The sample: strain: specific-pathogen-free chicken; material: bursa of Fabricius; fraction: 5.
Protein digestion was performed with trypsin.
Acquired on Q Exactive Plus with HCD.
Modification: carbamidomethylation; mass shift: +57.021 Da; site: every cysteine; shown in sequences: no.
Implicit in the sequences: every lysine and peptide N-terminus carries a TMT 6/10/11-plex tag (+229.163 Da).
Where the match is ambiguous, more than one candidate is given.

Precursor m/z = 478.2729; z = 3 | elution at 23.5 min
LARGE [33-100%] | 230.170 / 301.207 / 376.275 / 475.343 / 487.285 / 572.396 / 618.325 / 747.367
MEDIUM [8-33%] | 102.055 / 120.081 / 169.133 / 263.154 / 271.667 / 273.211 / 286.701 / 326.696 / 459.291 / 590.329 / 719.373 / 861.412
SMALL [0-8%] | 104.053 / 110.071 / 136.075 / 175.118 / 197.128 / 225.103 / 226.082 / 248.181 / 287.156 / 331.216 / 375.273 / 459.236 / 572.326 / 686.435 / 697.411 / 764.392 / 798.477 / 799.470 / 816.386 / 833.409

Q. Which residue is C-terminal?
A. K, lysine.

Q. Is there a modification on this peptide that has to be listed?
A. No.

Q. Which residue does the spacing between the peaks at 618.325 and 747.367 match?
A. The spacing comes out at 129.042. That corresponds to glutamate (E), residue mass 129.043.

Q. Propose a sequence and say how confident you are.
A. AWMENPVK
ID confidence: 99%

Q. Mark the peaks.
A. y_1 376.275, y_3 572.396, intact tag 230.170, y_2 475.343, b_2 487.285, b_3 618.325, b_4 747.367, b_1 301.207, y_3^2 286.701, b_5 861.412, int PV-28 169.133, immonium E 102.055, a_4 719.373, a_1 273.211, a_2 459.291, a_3 590.329, immonium M 104.053, y_4 686.435, int PV 197.128

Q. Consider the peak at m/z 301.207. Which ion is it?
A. Peak m/z 301.207 -> b_1: the first residue (A), charge 1+.

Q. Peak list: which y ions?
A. y1, y2, y3 and y4.

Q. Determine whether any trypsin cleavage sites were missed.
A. No site was missed.